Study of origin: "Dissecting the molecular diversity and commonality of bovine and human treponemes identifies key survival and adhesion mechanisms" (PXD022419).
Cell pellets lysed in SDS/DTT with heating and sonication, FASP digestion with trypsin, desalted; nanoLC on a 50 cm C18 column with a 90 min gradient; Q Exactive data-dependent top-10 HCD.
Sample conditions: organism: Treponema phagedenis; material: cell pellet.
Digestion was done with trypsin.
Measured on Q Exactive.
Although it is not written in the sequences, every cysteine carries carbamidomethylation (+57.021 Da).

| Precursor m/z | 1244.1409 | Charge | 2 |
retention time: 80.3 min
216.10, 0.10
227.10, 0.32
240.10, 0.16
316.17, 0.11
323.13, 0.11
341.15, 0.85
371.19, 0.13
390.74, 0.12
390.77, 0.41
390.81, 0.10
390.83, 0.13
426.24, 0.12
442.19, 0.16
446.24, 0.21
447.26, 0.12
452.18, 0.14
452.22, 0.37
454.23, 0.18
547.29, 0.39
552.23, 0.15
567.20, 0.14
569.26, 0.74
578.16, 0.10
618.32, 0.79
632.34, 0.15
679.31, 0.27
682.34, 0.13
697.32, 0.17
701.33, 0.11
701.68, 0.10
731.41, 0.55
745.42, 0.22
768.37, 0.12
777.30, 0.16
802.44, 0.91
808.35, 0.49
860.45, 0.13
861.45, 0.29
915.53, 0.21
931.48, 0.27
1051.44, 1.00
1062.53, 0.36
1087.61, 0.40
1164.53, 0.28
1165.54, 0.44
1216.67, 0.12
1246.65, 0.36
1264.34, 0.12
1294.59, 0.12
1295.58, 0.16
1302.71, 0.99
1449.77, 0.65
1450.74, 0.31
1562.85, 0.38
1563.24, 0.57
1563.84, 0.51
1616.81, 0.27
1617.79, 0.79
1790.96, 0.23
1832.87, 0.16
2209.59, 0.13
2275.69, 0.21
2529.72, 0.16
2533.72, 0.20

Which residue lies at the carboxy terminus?
Lysine, i.e. K.

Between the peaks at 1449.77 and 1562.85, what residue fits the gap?
The observed gap, 113.08, agrees with the residue mass of leucine or isoleucine (L/I), 113.08.

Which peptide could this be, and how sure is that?
#1 ENPENIDILFSQATLALATNNAK	almost certain

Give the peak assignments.
m/z 216.10: a2+
m/z 323.13: b3-H2O+
m/z 341.15: b3+
m/z 446.24: y4+
m/z 452.18: b4-H2O+
m/z 454.23: int PENI
m/z 547.29: y5+
m/z 567.20: b5-NH3+
m/z 569.26: int PENID
m/z 618.32: y6+
m/z 679.31: b6-H2O+
m/z 682.34: int PENIDI
m/z 697.32: b6+
m/z 731.41: y7+
m/z 802.44: y8+
m/z 915.53: y9+
m/z 1087.61: y11+
m/z 1302.71: y13+
m/z 1449.77: y14+
m/z 1562.85: y15+
m/z 1790.96: y17+
Likely interfering peptide: FTPPEQPSGDWGIEQLINTPASDAIMADLNADGKK [z=3] - y4+ 447.26, y6+ 632.34, y7+ 745.42, y8+ 860.45, y9+ 931.48, y10+ 1062.53, y12+ 1246.65